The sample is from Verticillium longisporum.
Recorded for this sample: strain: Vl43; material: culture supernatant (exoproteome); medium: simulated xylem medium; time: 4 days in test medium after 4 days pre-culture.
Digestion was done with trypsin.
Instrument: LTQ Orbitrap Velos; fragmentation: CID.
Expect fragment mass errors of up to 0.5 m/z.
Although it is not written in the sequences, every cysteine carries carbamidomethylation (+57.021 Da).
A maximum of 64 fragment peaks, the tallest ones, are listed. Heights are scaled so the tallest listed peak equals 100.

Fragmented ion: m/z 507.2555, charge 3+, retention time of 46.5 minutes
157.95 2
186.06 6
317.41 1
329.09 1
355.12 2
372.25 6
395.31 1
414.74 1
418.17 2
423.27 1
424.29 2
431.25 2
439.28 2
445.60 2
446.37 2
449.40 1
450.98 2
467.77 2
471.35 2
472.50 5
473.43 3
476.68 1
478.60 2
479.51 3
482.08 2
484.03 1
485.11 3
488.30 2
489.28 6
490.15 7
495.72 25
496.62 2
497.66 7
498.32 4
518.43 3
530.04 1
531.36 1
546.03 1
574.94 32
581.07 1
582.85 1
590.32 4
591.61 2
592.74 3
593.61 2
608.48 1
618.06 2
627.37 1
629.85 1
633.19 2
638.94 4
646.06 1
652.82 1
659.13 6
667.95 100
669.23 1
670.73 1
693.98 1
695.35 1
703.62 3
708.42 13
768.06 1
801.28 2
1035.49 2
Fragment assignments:
- 157.95: a2
- 186.06: b2
- 372.25: b3
- 424.29: y7^2
- 445.60: y11^3
- 467.77: y8^2
- 485.11: b4
- 574.94: y10^2
- 667.95: y11^2
- 703.62: y12^2
Peptide: NAWLTSLTFDHSK
Match confidence: 0.99
Formula: C69H102N18O21 | Theoretical neutral mass: 1518.7467 Da | Order not fixed by the main ion series: L7-K13